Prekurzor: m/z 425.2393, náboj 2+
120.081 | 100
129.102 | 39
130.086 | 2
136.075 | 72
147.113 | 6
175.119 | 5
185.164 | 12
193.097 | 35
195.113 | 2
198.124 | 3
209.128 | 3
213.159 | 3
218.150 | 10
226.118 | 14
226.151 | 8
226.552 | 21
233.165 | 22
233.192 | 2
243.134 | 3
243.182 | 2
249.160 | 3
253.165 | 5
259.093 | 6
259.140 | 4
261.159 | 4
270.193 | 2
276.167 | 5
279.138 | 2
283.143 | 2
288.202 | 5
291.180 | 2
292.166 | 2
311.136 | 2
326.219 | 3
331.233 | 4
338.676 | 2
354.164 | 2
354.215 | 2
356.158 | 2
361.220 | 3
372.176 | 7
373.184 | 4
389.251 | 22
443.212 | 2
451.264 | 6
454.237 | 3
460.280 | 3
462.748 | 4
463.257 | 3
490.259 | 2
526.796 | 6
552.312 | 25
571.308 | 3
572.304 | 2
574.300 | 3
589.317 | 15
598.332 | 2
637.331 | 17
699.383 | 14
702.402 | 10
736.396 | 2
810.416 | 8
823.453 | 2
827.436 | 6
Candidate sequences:
#1 FLEEIAK | 0.95
Modified residues: none | Precursor error: -0.4 ppm | Matched intensity: 39% | Taxon: Fervidobacterium changbaicum | Precursor neutral mass: 848.464 Da | Order not fixed by the main ion series: none
Peak assignments:
immonium F	120.081
y(1)-H2O+	129.102
y(1)-NH3+	130.086
y(1)+	147.113
y(2)+	218.150
a(2)+	233.165
b(2)+	261.159
y(3)+	331.233
int. LEE-H2O	354.164
int. LEE	372.176
int. EEIA	443.212
y(4)+	460.280
y(5)-H2O+	571.308
y(5)+	589.317
y(6)+	702.402

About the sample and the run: organism=Fervidobacterium changbaicum. Recorded for this sample: strain: CBS-1; genome: CP026721. Proteins were proteolysed with trypsin. The mass spectrometer was Orbitrap Exploris 480.